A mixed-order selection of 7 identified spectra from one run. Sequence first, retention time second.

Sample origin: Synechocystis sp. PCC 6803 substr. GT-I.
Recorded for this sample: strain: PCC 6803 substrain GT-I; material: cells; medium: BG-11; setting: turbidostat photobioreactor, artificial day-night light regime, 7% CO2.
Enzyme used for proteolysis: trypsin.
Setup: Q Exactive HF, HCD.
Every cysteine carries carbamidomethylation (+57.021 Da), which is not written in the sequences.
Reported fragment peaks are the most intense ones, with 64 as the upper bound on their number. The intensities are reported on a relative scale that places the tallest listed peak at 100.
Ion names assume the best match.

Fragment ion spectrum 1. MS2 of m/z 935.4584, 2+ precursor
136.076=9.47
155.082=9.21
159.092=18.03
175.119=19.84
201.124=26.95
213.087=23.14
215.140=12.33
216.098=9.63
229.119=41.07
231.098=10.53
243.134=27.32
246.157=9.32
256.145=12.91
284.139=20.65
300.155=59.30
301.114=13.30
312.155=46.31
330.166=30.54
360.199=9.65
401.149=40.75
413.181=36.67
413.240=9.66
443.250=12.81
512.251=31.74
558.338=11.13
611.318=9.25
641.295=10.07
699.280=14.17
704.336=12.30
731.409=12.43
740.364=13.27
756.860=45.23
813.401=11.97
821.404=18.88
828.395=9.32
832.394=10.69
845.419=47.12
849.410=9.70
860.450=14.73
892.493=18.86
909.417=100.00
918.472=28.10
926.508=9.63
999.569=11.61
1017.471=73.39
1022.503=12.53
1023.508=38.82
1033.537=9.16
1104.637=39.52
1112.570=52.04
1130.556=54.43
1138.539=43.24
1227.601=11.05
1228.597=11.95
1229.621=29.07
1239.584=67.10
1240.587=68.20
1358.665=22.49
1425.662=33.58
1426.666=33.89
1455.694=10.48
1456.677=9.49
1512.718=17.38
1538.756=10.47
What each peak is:
| m/z | ion |
|---|---|
| 159.092 | immonium W |
| 175.119 | y1 |
| 201.124 | a2 |
| 229.119 | b2 |
| 246.157 | y2 |
| 301.114 | internal-DNA |
| 360.199 | y3 |
| 413.181 | internal-PWE |
| 512.251 | b4 |
| 641.295 | b5 |
| 704.336 | y6 |
| 740.364 | b6 |
| 821.404 | y14(2+) |
| 832.394 | y7 |
| 1017.471 | y9 |
| 1130.556 | y10 |
| 1229.621 | y11 |
| 1358.665 | y12 |
Sequence: DLPWEVIGQQTQDNAR
Reliability: almost certain
Eluted at 54.9 min

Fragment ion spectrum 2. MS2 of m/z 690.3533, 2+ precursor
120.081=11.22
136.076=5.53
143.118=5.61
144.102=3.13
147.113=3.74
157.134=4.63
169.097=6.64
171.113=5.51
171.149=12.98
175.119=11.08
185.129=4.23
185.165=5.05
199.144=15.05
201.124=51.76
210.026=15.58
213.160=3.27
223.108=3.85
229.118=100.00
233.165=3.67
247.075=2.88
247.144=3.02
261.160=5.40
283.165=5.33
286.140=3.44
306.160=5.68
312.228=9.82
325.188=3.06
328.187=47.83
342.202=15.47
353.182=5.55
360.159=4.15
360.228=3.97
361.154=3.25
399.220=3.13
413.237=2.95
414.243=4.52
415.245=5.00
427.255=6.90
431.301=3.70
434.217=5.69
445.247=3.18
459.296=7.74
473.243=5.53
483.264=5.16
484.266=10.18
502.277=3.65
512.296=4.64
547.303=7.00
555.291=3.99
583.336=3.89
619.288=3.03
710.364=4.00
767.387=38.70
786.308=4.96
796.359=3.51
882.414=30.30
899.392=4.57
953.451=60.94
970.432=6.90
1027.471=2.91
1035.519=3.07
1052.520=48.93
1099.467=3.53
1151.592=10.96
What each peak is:
| m/z | ion |
|---|---|
| 136.076 | immonium Y |
| 143.118 | internal-VA-28 |
| 171.113 | internal-VA |
| 171.149 | internal-VV-28 |
| 175.119 | y1 |
| 185.165 | internal-LV-28 |
| 199.144 | internal-VV |
| 201.124 | a2 |
| 213.160 | internal-LV |
| 229.118 | b2 |
| 286.140 | internal-VAD |
| 306.160 | y2 |
| 312.228 | internal-LVV |
| 328.187 | b3 |
| 427.255 | b4 |
| 434.217 | y3 |
| 547.303 | y4 |
| 710.364 | y5 |
| 767.387 | y6 |
| 882.414 | y7 |
| 953.451 | y8 |
| 1052.520 | y9 |
| 1151.592 | y10 |
Sequence: DLVVADGYLQMR
Reliability: almost certain
Eluted at 53.0 min

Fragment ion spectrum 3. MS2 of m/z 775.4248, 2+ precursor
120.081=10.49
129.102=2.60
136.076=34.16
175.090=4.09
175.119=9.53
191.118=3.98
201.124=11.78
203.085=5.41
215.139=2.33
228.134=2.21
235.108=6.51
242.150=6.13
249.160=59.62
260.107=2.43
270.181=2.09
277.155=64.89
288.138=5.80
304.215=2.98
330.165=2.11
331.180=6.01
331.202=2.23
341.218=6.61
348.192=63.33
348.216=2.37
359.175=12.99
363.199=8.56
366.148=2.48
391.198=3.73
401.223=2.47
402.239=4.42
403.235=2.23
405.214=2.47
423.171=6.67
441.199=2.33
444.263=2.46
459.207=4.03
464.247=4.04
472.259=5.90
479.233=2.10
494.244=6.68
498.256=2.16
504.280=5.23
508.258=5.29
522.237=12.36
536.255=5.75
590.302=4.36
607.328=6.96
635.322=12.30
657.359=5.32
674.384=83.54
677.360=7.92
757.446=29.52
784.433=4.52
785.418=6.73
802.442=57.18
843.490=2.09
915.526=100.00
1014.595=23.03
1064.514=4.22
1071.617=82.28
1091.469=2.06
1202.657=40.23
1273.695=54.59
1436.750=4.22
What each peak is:
| m/z | ion |
|---|---|
| 136.076 | immonium Y |
| 175.090 | internal-AM-28 |
| 175.119 | y1 |
| 203.085 | internal-AM |
| 215.139 | internal-LT |
| 235.108 | internal-YA |
| 242.150 | internal-IQ |
| 249.160 | a2 |
| 260.107 | internal-AMG |
| 270.181 | internal-GVI |
| 277.155 | b2 |
| 288.138 | internal-MGV |
| 341.218 | internal-VIQ |
| 348.192 | b3 |
| 359.175 | internal-AMGV |
| 363.199 | y3 |
| 366.148 | internal-YAM |
| 401.223 | internal-MGVI |
| 423.171 | internal-YAMG |
| 464.247 | y4 |
| 479.233 | b4 |
| 508.258 | a5 |
| 536.255 | b5 |
| 607.328 | a6 |
| 635.322 | b6 |
| 657.359 | y6-17 |
| 674.384 | y6 |
| 784.433 | y7-18 |
| 785.418 | y7-17 |
| 802.442 | y7 |
| 915.526 | y8 |
| 1014.595 | y9 |
| 1071.617 | y10 |
| 1202.657 | y11 |
| 1273.695 | y12 |
| 1436.750 | y13 |
Sequence: IYAMGVIQPLTSTR
Reliability: almost certain
Eluted at 50.3 min

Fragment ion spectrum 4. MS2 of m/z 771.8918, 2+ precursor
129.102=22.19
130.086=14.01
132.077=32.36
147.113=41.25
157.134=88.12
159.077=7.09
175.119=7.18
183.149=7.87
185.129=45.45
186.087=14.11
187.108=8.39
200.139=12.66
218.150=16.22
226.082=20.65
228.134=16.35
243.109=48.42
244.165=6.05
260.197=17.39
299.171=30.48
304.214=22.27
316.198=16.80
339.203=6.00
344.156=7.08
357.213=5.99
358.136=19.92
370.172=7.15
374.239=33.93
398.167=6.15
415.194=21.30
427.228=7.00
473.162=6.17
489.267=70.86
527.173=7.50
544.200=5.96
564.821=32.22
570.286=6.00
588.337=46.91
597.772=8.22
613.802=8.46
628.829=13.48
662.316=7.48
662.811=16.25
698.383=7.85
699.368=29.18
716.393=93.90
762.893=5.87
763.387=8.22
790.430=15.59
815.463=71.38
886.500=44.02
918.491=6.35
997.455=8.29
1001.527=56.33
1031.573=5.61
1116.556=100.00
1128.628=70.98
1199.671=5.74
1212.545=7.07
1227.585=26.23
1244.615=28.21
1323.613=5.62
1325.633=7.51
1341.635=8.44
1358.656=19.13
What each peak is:
| m/z | ion |
|---|---|
| 129.102 | y1-18 |
| 130.086 | y1-17 |
| 147.113 | y1 |
| 157.134 | a2 |
| 185.129 | b2 |
| 200.139 | internal-LN-28 |
| 228.134 | internal-LN |
| 243.109 | internal-NQ |
| 260.197 | y2 |
| 299.171 | b3 |
| 357.213 | y3-17 |
| 358.136 | internal-NQD |
| 374.239 | y3 |
| 427.228 | b4 |
| 473.162 | internal-NQDD |
| 489.267 | y4 |
| 588.337 | y5 |
| 613.802 | y11-18(2+) |
| 698.383 | y6-18 |
| 699.368 | y6-17 |
| 716.393 | y6 |
| 762.893 | parent-18(2+) |
| 763.387 | parent-17(2+) |
| 815.463 | y7 |
| 886.500 | y8 |
| 1001.527 | y9 |
| 1116.556 | y10 |
| 1227.585 | y11-17 |
| 1244.615 | y11 |
| 1341.635 | y12-17 |
| 1358.656 | y12 |
Sequence: ALNQDDAVQVDNLK
Reliability: almost certain
Likely interfering peptide: SAANAPIQGSSADIIK/2 at m/z 771.91, with b2 159.077, b4 344.156, b5 415.194, y8 790.430, y9 918.491, y10 1031.573, y11 1128.628, y12 1199.671
Eluted at 34.5 min

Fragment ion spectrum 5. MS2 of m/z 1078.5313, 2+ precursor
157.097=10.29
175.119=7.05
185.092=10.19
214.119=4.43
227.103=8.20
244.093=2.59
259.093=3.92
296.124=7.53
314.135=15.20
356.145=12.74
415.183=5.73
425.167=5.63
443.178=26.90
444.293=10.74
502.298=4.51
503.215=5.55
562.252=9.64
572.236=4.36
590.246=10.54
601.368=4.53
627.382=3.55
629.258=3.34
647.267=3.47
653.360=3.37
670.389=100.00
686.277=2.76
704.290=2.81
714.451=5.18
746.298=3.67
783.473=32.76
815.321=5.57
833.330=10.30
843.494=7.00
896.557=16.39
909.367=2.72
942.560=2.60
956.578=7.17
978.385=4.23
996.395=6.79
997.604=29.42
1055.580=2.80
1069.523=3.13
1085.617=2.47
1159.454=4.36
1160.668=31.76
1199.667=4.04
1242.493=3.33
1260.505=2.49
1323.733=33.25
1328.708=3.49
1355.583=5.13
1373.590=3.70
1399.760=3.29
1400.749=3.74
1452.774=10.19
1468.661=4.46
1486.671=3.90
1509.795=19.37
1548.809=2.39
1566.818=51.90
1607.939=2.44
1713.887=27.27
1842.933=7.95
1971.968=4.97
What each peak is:
| m/z | ion |
|---|---|
| 157.097 | a2 |
| 175.119 | y1 |
| 185.092 | b2 |
| 227.103 | internal-PE |
| 244.093 | internal-GGE |
| 259.093 | internal-EE |
| 296.124 | b3-18 |
| 314.135 | b3 |
| 356.145 | internal-PEE |
| 415.183 | a4 |
| 425.167 | b4-18 |
| 443.178 | b4 |
| 444.293 | y4 |
| 503.215 | internal-PEEF |
| 562.252 | a5 |
| 572.236 | b5-18 |
| 590.246 | b5 |
| 629.258 | b6-18 |
| 647.267 | b6 |
| 653.360 | y6-17 |
| 670.389 | y6 |
| 686.277 | b7-18 |
| 704.290 | b7 |
| 783.473 | y7 |
| 815.321 | b8-18 |
| 833.330 | b8 |
| 896.557 | y8 |
| 978.385 | b9-18 |
| 996.395 | b9 |
| 997.604 | y9 |
| 1069.523 | parent-18(2+) |
| 1159.454 | b10 |
| 1160.668 | y10 |
| 1242.493 | b11-18 |
| 1260.505 | b11 |
| 1323.733 | y11 |
| 1355.583 | b12-18 |
| 1373.590 | b12 |
| 1452.774 | y12 |
| 1468.661 | b13-18 |
| 1486.671 | b13 |
| 1509.795 | y13 |
| 1548.809 | y14-18 |
| 1566.818 | y14 |
| 1713.887 | y15 |
| 1842.933 | y16 |
| 1971.968 | y17 |
Sequence: SPEEFGGEYYTLLPEGLVR
Reliability: almost certain
Eluted at 61.5 min

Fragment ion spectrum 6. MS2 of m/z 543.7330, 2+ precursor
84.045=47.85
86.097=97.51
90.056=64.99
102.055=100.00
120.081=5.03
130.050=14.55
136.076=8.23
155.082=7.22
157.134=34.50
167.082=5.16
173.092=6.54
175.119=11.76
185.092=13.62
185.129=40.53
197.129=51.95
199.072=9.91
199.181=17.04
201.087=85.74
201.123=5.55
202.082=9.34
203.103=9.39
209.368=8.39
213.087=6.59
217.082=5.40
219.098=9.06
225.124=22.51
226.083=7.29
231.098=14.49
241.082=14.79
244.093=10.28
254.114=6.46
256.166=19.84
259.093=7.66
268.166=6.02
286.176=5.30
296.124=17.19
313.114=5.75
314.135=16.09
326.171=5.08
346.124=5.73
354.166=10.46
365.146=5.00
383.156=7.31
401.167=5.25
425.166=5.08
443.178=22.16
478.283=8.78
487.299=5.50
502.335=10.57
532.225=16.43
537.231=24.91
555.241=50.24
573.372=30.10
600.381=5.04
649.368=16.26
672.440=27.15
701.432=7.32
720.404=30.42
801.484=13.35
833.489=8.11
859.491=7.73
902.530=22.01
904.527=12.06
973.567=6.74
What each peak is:
| m/z | ion |
|---|---|
| 84.045 | a1 |
| 86.097 | immonium L/I |
| 90.056 | y1 |
| 102.055 | immonium E |
| 167.082 | internal-SP-18 |
| 185.092 | internal-SP |
| 197.129 | a2 |
| 199.072 | internal-SE-18 |
| 201.087 | y2-18 |
| 202.082 | internal-NS |
| 217.082 | internal-SE |
| 219.098 | y2 |
| 225.124 | b2 |
| 226.083 | internal-EN-18 |
| 231.098 | internal-EE-28 |
| 241.082 | internal-EE-18 |
| 244.093 | internal-EN |
| 259.093 | internal-EE |
| 296.124 | internal-PSE-18 |
| 314.135 | internal-PSE |
| 326.171 | a3 |
| 346.124 | internal-SEE |
| 354.166 | b3 |
| 401.167 | internal-SPSE |
| 443.178 | internal-PSEE |
| 532.225 | y5 |
| 537.231 | b5-18 |
| 555.241 | b5 |
Sequence: (pyro)-QLENSPSEEA
Reliability: almost certain
Eluted at 43.8 min

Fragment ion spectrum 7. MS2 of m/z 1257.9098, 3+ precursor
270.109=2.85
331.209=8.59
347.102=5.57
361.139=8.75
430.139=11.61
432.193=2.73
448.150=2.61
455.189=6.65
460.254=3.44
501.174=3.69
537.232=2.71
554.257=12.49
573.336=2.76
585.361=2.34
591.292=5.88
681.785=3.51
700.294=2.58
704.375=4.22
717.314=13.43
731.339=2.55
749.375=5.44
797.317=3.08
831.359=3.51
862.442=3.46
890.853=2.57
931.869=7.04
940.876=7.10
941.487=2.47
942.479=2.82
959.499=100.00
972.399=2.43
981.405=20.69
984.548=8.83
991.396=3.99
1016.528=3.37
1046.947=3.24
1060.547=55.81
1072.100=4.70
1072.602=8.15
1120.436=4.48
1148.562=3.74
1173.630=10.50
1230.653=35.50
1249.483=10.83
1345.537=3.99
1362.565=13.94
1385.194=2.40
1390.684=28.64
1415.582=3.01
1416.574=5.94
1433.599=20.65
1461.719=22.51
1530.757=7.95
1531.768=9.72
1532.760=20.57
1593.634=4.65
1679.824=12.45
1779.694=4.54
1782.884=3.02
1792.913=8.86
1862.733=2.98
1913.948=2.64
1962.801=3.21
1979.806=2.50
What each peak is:
| m/z | ion |
|---|---|
| 331.209 | y3 |
| 347.102 | internal-CGE |
| 432.193 | internal-CGIT |
| 448.150 | internal-CGET |
| 455.189 | b4 |
| 460.254 | y4 |
| 537.232 | b5-17 |
| 554.257 | b5 |
| 591.292 | y5 |
| 700.294 | b6-17 |
| 704.375 | y6 |
| 717.314 | b6 |
| 831.359 | b7 |
| 862.442 | y8 |
| 941.487 | y9-18 |
| 942.479 | y9-17 |
| 959.499 | y9 |
| 991.396 | b8 |
| 1060.547 | y10 |
| 1120.436 | b9 |
| 1173.630 | y11 |
| 1230.653 | y12 |
| 1249.483 | b10 |
| 1345.537 | b11-17 |
| 1362.565 | b11 |
| 1390.684 | y13 |
| 1415.582 | b12-18 |
| 1416.574 | b12-17 |
| 1433.599 | b12 |
| 1461.719 | y14 |
| 1532.760 | y15 |
| 1593.634 | b13 |
| 1679.824 | y16 |
| 1779.694 | b15 |
| 1792.913 | y17 |
| 1862.733 | b16-18 |
| 1962.801 | b17-17 |
| 1979.806 | b17 |
Sequence: NPDQVYNCEELACGETVLFAACGITPGTLMEGVR
Reliability: almost certain
Eluted at 68.3 min